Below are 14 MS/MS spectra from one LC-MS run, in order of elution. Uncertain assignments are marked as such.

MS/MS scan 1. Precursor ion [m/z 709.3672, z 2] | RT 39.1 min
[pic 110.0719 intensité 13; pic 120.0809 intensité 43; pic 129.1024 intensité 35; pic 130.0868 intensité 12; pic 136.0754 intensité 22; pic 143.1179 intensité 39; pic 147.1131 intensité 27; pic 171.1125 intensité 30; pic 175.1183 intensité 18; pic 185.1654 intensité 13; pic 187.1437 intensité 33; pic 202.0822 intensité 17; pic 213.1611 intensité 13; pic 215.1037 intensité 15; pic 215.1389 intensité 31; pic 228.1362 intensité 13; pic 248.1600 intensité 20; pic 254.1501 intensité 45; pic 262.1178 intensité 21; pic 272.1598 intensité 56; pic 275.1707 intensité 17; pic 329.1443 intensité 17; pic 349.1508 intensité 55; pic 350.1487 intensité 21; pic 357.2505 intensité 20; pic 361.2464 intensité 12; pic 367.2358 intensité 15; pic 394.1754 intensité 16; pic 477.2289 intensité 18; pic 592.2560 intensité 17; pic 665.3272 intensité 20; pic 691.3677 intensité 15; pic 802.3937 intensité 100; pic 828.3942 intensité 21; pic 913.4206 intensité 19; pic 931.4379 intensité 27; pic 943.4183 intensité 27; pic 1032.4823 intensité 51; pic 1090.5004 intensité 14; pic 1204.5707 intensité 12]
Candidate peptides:
1. GITLTEPLDSDQK as its M+1 isotope (99%)
PTMs: none; Calculated monoisotopic mass: 1415.7144 Da; Source protein: Metaxin (PSYICH_LOCUS8879, A0A9P0CYE8); Organism: Psylliodes chrysocephalus
Assignments: y1-H2O 129.1024 | y1-NH3 130.0868 | a2 143.1179 | y1 147.1131 | b2 171.1125 | int IT-CO 187.1437 | int IT 215.1389 | b3-H2O 254.1501 | b3 272.1598 | y2 275.1707 | b4-H2O 367.2358 | y4 477.2289 | y5 592.2560 | y7 802.3937 | y8-H2O 913.4206 | y8 931.4379 | y9 1032.4823

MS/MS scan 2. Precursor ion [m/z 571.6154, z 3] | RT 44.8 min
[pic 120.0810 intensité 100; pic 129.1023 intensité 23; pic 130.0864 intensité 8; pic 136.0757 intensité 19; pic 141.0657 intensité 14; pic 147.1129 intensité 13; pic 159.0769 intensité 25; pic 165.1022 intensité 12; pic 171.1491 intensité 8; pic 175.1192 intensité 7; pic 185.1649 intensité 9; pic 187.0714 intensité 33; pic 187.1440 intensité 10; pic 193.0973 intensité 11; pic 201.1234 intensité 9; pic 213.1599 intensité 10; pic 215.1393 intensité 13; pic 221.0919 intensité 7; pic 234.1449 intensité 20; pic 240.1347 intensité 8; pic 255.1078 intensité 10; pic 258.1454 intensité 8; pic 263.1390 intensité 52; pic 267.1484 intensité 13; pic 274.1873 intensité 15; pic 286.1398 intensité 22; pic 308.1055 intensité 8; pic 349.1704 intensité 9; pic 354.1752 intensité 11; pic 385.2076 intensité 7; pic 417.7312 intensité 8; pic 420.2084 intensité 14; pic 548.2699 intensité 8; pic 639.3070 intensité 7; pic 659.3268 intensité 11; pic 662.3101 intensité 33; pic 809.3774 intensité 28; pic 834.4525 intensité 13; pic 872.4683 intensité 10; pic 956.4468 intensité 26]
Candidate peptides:
1. GEVVNGTVFFNQADSK as its M+1 isotope (99%)
PTMs: none; Calculated monoisotopic mass: 1710.8213 Da; Source protein: Superoxide dismutase [Cu-Zn] (PSYICH_LOCUS7006, A0A9P0CWJ3); Organism: Psylliodes chrysocephalus
Assignments: Imm-F 120.0810 | y1-H2O 129.1023 | y1-NH3 130.0864 | y1 147.1129 | a2 159.0769 | b2 187.0714 | int TV 201.1234 | y2 234.1449 | a3 258.1454 | b3 286.1398 | y3 349.1704 | b4 385.2076 | y4 420.2084 | y5 548.2699 | b7-H2O 639.3070 | y6 662.3101 | y7 809.3774 | y8 956.4468

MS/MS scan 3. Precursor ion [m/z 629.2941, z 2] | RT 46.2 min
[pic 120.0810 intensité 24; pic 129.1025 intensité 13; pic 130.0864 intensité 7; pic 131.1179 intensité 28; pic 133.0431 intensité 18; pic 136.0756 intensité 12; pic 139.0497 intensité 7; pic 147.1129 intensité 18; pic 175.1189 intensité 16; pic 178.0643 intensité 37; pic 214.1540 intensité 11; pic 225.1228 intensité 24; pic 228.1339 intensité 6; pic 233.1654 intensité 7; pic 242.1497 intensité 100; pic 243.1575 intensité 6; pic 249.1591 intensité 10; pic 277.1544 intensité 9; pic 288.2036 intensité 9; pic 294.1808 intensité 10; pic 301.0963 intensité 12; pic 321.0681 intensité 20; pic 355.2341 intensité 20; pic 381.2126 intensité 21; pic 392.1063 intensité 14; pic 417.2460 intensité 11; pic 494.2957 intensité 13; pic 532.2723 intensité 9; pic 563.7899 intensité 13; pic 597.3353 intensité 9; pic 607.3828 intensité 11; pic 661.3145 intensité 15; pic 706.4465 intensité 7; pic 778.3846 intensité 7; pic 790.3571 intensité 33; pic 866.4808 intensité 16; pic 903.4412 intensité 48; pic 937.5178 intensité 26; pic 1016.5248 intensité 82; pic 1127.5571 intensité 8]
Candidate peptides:
1. C[Carbamidomethyl]C[Carbamidomethyl]AC[Carbamidomethyl]VLLSFK (75%)
2. another sequence or form (25%)
Assignments: Imm-F 120.0810 | y1-H2O 129.1025 | y1-NH3 130.0864 | a1 133.0431 | y1 147.1129 | y2-NH3 277.1544 | y2 294.1808 | b2 321.0681 | y3 381.2126 | b3 392.1063 | y4 494.2957 | y5 607.3828 | y6 706.4465 | y7 866.4808 | y8 937.5178

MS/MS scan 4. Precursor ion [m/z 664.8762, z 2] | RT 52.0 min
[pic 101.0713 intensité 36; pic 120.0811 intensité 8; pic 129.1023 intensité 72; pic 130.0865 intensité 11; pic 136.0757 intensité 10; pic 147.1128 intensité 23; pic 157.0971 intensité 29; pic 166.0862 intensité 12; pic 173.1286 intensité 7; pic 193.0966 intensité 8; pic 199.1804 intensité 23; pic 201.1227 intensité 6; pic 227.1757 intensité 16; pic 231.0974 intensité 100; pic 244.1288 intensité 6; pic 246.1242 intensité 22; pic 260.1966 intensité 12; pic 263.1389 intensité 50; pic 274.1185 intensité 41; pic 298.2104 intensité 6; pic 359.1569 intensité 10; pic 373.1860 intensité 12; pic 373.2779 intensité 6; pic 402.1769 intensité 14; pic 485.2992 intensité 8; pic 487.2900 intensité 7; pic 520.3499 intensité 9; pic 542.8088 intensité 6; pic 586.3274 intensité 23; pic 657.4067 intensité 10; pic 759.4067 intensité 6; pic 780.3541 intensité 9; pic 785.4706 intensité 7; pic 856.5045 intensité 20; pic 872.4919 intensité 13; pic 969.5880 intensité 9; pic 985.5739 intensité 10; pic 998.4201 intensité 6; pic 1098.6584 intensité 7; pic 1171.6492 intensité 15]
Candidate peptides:
1. ILAADKPYILPD (70%)
2. another sequence or form (30%)
Assignments: Imm-Y 136.0757 | a2 199.1804 | b2 227.1757 | y2 231.0974 | b3 298.2104 | int PYIL 487.2900 | b8 872.4919 | b9 985.5739 | b10 1098.6584

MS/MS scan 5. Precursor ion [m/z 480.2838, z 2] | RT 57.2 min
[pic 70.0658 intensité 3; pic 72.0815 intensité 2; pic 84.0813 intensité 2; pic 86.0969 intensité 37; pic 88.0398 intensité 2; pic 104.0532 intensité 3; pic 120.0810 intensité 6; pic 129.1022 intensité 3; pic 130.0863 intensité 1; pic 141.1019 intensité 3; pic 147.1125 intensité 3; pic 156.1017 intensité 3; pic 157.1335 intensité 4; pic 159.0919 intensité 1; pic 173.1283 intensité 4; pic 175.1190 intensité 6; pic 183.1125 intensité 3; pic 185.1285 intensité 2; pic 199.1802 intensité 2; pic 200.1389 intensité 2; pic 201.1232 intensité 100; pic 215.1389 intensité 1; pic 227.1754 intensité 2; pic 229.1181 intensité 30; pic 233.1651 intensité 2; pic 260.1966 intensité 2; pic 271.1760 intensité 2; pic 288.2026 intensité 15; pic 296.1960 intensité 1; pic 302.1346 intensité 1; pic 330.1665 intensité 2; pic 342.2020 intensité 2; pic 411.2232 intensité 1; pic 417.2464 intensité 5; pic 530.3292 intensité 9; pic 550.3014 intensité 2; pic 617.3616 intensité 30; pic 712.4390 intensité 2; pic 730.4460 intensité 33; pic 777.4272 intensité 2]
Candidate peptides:
1. DILSIEIR as its M+1 isotope (99%)
PTMs: none; Calculated monoisotopic mass: 957.5495 Da; Source protein: Calcyclin-binding protein (PSYICH_LOCUS6473, A0A9P0CZI3); Organism: Psylliodes chrysocephalus
Assignments: Imm-L/I 86.0969 | a1 88.0398 | y1 175.1190 | int IL-CO 199.1802 | a2 201.1232 | int IL 227.1754 | b2 229.1181 | y2-NH3 271.1760 | y2 288.2026 | int SIE 330.1665 | b3 342.2020 | b4-H2O 411.2232 | y3 417.2464 | y4 530.3292 | y5 617.3616 | y6-H2O 712.4390 | y6 730.4460

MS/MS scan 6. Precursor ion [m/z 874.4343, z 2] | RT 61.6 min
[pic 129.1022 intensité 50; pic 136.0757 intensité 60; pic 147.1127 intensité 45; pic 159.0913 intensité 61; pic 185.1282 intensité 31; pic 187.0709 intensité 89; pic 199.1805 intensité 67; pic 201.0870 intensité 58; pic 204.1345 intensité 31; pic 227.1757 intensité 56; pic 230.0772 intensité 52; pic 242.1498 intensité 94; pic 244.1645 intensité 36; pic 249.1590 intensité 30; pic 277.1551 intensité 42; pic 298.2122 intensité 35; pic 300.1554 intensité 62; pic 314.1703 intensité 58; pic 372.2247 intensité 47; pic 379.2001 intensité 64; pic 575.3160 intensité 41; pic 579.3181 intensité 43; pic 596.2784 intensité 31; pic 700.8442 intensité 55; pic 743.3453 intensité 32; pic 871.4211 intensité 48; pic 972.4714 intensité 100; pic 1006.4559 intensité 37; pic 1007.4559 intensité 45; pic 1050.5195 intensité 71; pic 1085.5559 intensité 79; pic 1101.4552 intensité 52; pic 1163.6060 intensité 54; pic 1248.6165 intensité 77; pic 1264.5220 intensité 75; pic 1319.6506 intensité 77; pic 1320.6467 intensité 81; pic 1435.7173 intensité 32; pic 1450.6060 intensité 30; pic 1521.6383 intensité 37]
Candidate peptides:
1. GELQAYLTYESITMK as its M+1 isotope (99%)
PTMs: none; Calculated monoisotopic mass: 1745.8546 Da; Source protein: Apolipophorin (PSYICH_LOCUS3168, A0A9P0CET2); Organism: Psylliodes chrysocephalus
Assignments: y1-H2O 129.1022 | Imm-Y 136.0757 | y1 147.1127 | b2 187.0709 | b3 300.1554 | y3 379.2001 | y5 579.3181 | y7 871.4211 | y8 972.4714 | y9 1085.5559 | y10 1248.6165 | y11 1319.6506 | y11 13C 1320.6467

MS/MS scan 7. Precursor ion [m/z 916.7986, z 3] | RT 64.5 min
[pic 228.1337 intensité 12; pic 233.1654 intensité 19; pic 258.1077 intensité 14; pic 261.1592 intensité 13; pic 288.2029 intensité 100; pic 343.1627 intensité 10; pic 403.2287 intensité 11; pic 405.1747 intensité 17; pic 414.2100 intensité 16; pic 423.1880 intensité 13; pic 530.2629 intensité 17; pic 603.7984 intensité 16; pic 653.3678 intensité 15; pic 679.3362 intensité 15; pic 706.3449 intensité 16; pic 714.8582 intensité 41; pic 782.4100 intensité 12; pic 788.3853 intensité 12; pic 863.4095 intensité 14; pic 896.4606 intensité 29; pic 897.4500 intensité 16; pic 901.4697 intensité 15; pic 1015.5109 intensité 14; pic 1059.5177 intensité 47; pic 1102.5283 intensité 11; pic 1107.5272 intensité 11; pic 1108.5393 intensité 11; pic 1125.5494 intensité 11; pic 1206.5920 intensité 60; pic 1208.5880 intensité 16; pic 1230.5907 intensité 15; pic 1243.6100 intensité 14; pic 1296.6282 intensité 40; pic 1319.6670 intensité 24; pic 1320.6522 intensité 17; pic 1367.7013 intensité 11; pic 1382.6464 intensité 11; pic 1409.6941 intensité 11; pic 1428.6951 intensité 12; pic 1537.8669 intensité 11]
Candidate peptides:
1. KPGEQFTLNLDNALFYNEHIDLR as its M+1 isotope (99%)
PTMs: none; Calculated monoisotopic mass: 2746.3715 Da; Source protein: Serpin domain-containing protein (PSYICH_LOCUS15427, A0A9P0GN55); Organism: Psylliodes chrysocephalus
Assignments: int LN 228.1337 | int LF-CO 233.1654 | int EQ 258.1077 | int LF 261.1592 | y2 288.2029 | y3 403.2287 | int EQF 405.1747 | y8^2+ 530.2629 | y9^2+ 603.7984 | y5 653.3678 | b12^2+ 679.3362 | b13-NH3^2+ 706.3449 | b13^2+ 714.8582 | y6 782.4100 | b7 788.3853 | y7 896.4606 | b8 901.4697 | b9 1015.5109 | y8 1059.5177 | b19-H2O^2+ 1107.5272 | y9 1206.5920 | b21^2+ 1230.5907 | b11 1243.6100 | y10 1319.6670 | b13 1428.6951

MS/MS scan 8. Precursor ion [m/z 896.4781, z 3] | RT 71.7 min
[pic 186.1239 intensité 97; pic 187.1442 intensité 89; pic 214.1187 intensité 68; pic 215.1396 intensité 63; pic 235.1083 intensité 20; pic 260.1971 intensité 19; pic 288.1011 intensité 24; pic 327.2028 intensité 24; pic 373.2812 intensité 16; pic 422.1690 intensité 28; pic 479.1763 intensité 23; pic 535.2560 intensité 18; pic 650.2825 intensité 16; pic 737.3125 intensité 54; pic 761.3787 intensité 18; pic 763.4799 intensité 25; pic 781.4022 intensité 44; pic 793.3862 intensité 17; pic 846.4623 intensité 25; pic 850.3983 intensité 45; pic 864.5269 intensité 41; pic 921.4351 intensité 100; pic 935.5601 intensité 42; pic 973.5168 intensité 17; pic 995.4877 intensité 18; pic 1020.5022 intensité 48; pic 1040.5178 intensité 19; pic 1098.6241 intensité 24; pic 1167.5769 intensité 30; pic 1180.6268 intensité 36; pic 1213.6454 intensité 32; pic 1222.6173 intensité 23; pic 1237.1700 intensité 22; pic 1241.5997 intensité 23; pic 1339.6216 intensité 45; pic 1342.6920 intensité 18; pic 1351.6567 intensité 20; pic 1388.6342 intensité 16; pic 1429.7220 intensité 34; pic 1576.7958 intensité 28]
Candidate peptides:
1. NVINNNNLVVVLNQFDRPYDVVK as its M+1 isotope (55%)
2. another sequence or form (45%)
Assignments: a2 186.1239 | b2 214.1187 | b3 327.2028 | y14^2+ 846.4623 | y8-H2O 973.5168 | y20^2+ 1180.6268 | y21^2+ 1237.1700

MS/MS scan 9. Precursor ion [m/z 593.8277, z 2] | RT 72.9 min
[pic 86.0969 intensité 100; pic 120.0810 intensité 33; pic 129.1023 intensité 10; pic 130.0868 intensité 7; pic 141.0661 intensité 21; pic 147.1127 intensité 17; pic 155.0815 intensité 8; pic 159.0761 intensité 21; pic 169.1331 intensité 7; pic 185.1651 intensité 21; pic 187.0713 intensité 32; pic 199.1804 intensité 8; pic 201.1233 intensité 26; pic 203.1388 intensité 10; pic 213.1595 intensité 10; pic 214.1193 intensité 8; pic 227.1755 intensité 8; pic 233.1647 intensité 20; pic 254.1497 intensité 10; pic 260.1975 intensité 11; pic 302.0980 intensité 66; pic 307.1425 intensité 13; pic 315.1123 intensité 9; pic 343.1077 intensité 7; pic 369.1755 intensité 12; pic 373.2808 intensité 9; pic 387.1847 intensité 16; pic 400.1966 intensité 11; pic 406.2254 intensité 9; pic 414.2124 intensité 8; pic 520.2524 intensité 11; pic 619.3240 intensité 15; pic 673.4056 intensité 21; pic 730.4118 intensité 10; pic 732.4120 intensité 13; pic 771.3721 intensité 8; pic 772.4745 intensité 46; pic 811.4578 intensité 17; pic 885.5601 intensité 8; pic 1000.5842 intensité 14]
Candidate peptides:
1. ADDIVNWLLK (99%)
PTMs: none; Calculated monoisotopic mass: 1185.6394 Da; Source protein: Protein disulfide-isomerase (PSYICH_LOCUS9341, A0A9P0GF67); Organism: Psylliodes chrysocephalus
Assignments: Imm-L/I 86.0969 | y1-H2O 129.1023 | y1-NH3 130.0868 | y1 147.1127 | a2 159.0761 | int IV-CO 185.1651 | b2 187.0713 | int LL-CO 199.1804 | int IV 213.1595 | int VN 214.1193 | int LL 227.1755 | y2 260.1975 | b3 302.0980 | y3 373.2808 | int VNW 400.1966 | int NWL 414.2124 | y5 673.4056 | y6 772.4745 | y7 885.5601 | y8 1000.5842

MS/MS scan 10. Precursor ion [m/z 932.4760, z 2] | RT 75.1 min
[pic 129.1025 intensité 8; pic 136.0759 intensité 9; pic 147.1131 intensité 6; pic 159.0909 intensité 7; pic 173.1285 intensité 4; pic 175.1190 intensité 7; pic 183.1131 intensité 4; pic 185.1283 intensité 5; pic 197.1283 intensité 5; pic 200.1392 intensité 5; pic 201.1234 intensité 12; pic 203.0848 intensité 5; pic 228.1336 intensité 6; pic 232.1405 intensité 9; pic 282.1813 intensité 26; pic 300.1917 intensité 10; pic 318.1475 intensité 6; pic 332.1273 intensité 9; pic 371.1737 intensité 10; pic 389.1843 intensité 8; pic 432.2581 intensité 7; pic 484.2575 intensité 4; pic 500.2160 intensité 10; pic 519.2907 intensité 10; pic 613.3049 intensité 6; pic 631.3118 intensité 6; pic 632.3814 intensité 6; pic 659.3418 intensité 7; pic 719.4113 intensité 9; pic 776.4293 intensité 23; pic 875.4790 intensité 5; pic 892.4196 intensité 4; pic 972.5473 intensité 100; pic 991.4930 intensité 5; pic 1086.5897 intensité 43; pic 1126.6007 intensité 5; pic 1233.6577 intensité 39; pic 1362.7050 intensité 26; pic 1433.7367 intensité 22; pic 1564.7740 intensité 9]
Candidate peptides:
1. LSVMAEFNPVGSLSSLGR (90%)
PTMs: none; Calculated monoisotopic mass: 1862.9560 Da; Source protein: Major facilitator superfamily associated domain-containing protein (PSYICH_LOCUS11022, A0A9P0D4R8); Organism: Psylliodes chrysocephalus
Assignments: a2 173.1285 | y1 175.1190 | b2-H2O 183.1131 | int PV 197.1283 | b2 201.1234 | int MA 203.0848 | y2 232.1405 | b3-H2O 282.1813 | b3 300.1917 | int SVM 318.1475 | int MAE 332.1273 | int SVMA 389.1843 | y4 432.2581 | b5-H2O 484.2575 | y5 519.2907 | b6-H2O 613.3049 | b6 631.3118 | y6 632.3814 | y7 719.4113 | y8 776.4293 | b8 892.4196 | y10 972.5473 | y11 1086.5897 | y12 1233.6577 | y13 1362.7050 | y14 1433.7367 | y15 1564.7740

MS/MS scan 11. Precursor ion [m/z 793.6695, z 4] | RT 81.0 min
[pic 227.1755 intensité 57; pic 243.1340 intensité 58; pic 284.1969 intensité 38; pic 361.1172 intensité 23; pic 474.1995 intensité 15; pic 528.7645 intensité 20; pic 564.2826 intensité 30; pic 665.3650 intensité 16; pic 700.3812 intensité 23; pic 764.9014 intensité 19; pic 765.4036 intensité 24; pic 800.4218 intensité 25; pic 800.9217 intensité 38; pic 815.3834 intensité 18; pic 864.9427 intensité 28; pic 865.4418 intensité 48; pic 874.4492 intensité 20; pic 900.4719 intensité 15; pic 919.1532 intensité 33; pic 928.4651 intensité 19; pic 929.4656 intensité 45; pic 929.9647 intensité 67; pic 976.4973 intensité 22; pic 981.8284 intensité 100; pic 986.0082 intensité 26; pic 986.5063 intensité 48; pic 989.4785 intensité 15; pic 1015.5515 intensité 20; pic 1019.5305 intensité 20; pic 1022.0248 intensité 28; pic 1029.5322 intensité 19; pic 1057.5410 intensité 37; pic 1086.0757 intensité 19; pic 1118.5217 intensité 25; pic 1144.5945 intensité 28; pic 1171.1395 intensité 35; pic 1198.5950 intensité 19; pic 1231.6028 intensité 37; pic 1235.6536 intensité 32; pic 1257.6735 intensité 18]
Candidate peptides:
1. LLGMGDIEGLIDKVNELKLEDNEELLEK as its M+2 isotope (90%)
PTMs: none; Calculated monoisotopic mass: 3168.6476 Da; Source protein: Signal recognition particle 54 kDa protein (PSYICH_LOCUS643, A0A9P0G3W6); Organism: Psylliodes chrysocephalus
Assignments: b2 227.1755 | b3 284.1969 | int GMGD 361.1172 | y27^4+ 764.9014 | y7 874.4492 | y24^3+ 919.1532 | y26^3+ 981.8284 | y8 989.4785 | y27^3+ 1019.5305 | y17^2+ 1029.5322 | y18^2+ 1086.0757 | y9 1118.5217 | y20^2+ 1171.1395 | y10 1231.6028 | y21^2+ 1235.6536

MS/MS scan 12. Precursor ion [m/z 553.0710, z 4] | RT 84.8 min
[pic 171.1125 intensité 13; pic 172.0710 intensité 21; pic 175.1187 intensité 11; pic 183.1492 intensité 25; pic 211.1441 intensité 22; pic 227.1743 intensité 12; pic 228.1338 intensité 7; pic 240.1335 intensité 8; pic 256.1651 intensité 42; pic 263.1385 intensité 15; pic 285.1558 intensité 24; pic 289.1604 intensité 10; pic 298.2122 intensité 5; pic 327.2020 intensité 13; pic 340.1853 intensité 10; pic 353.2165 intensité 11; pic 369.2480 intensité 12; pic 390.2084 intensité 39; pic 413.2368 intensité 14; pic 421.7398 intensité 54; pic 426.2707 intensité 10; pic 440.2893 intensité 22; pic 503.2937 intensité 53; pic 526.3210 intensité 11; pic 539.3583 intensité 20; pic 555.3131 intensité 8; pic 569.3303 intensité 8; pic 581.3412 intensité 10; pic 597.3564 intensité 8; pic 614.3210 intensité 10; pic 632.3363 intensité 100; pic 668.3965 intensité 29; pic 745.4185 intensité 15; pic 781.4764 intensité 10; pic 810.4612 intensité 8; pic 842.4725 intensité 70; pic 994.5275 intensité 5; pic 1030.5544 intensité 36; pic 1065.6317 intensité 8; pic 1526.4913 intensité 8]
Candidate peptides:
1. AALLAVEILNGISTPIEITNR as its M+1 isotope (98%)
PTMs: none; Calculated monoisotopic mass: 2207.2525 Da; Source protein: T-complex protein 1 subunit delta (PSYICH_LOCUS4729, A0A9P0GAJ2); Organism: Psylliodes chrysocephalus
Assignments: int AV 171.1125 | int NG 172.0710 | y1 175.1187 | int PI-CO 183.1492 | int PI 211.1441 | int LL 227.1743 | int LN 228.1338 | b3 256.1651 | int LNG 285.1558 | y2 289.1604 | int ALL 298.2122 | int PIE 340.1853 | b4 369.2480 | y3 390.2084 | int LAVE 413.2368 | y7^2+ 421.7398 | b5 440.2893 | y4 503.2937 | b6 539.3583 | y5-H2O 614.3210 | y5 632.3363 | b7 668.3965 | y6 745.4185 | b8 781.4764 | y7 842.4725 | y9 1030.5544 | b11 1065.6317

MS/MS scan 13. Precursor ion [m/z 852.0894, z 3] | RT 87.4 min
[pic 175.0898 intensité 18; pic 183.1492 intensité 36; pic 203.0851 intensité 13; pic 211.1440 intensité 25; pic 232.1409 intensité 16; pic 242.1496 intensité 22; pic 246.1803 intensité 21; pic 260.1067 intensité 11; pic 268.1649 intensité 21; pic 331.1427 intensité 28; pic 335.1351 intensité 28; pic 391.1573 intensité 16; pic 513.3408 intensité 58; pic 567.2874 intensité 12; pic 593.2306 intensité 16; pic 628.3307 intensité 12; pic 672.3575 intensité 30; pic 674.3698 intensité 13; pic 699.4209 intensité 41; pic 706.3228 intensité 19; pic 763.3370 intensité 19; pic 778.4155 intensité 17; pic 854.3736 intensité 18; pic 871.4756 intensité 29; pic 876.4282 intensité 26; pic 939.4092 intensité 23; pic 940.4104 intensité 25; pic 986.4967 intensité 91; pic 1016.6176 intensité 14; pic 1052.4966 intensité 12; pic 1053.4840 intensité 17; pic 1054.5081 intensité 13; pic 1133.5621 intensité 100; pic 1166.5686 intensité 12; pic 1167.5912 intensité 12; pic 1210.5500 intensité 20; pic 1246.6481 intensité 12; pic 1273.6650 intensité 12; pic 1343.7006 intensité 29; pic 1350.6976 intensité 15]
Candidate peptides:
1. AMQFDIGIYGNPLFN[Deamidated]GDWPAVVK as its M+1 isotope (90%)
PTMs: deamidation on N15; Calculated monoisotopic mass: 2552.2410 Da
Assignments: a2 175.0898 | int PL-CO 183.1492 | b2 203.0851 | int PL 211.1440 | y2 246.1803 | int MQ 260.1067 | int PAV 268.1649 | b3 331.1427 | int YGN 335.1351 | y5 513.3408 | y10^2+ 567.2874 | b5 593.2306 | y12^2+ 672.3575 | y6 699.4209 | b6 706.3228 | b7 763.3370 | y8 871.4756 | b8 876.4282 | y9 986.4967 | y10 1133.5621 | y21-NH3^2+ 1167.5912 | b11 1210.5500 | y11 1246.6481 | y12 1343.7006

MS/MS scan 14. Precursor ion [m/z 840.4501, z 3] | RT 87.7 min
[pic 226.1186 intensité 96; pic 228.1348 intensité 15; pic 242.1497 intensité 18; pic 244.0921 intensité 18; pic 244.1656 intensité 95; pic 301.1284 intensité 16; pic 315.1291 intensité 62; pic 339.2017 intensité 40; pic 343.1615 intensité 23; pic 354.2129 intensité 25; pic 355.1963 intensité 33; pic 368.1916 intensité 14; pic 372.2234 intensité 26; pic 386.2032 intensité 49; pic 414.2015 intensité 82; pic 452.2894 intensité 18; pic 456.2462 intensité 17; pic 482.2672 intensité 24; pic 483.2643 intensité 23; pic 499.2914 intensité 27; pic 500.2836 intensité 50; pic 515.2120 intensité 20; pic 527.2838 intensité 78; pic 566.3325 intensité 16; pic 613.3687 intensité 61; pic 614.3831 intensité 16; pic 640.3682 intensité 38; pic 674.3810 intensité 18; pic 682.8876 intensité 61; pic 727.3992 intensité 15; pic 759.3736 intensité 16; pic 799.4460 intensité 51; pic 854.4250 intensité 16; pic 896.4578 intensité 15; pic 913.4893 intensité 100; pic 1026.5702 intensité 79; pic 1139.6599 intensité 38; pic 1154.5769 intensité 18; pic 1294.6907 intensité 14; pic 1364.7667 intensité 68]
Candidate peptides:
1. AGADVIISYYTPQILNWLQQPK as its M+1 isotope (99%)
PTMs: none; Calculated monoisotopic mass: 2517.3268 Da; Source protein: Delta-aminolevulinic acid dehydratase (PSYICH_LOCUS1971, A0A9P0G4Y1); Organism: Psylliodes chrysocephalus
Assignments: int PQ 226.1186 | int LN 228.1348 | int QI 242.1497 | int GAD 244.0921 | y2 244.1656 | int NW 301.1284 | b4 315.1291 | int PQI 339.2017 | int GADV 343.1615 | y3-H2O 354.2129 | y3-NH3 355.1963 | y3 372.2234 | a5 386.2032 | b5 414.2015 | int PQIL 452.2894 | a6 499.2914 | y4 500.2836 | int SYYT 515.2120 | b6 527.2838 | int PQILN 566.3325 | y5 613.3687 | b7 640.3682 | y11-NH3^2+ 674.3810 | y11^2+ 682.8876 | b8 727.3992 | y6 799.4460 | y7 913.4893 | y8 1026.5702 | y9 1139.6599 | b11 1154.5769 | y11 1364.7667

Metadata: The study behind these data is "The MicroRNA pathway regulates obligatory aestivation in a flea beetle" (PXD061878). Organism(s): Psylliodes chrysocephalus. Sample conditions: material: whole body, adult females (pool of 4). Proteins were proteolysed with trypsin. Mass spectrometer Q Exactive, fragmentation HCD.